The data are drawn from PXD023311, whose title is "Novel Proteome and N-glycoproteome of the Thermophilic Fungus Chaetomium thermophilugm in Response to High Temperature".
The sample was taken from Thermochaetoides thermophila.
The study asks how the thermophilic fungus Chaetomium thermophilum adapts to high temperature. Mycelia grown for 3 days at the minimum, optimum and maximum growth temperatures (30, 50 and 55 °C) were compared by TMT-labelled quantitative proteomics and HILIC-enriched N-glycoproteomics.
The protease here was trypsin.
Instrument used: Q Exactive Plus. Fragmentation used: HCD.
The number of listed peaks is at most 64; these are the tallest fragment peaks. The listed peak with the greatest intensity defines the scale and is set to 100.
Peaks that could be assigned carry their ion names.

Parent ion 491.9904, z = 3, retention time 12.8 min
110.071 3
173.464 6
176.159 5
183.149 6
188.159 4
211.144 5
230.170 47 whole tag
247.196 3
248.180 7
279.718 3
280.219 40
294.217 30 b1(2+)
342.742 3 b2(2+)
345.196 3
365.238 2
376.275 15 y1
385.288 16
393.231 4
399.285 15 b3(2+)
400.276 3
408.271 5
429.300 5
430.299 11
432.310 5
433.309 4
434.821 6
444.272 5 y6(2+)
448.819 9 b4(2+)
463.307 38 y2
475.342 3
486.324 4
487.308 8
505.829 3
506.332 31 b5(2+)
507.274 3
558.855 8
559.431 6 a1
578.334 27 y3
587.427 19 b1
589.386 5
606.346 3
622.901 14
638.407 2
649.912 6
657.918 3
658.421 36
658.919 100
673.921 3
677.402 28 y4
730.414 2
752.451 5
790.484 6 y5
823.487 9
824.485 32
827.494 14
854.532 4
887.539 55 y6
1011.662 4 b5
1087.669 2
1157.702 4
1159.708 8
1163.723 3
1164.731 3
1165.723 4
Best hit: [TMT6plex]-K[TMT6plex]PIVDSK[TMT6plex]
Assignment confidence: 99%
Competing matches: none in contention
PTMs: a TMT 6/10/11-plex tag on the N-terminus, a TMT 6/10/11-plex tag on K1 and a TMT 6/10/11-plex tag on K7
Chemical formula: C59[13C]12H123N12[15N]3O17
Theoretical neutral mass: 1472.9535 Da
Mass error: -2.8 ppm
Backbone bonds with an ion: 6 of 6
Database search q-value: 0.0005
From protein: Ubiquitin-like domain-containing protein (CTHT_0006060, G0RYB1)
Observed mass: 1472.949 Da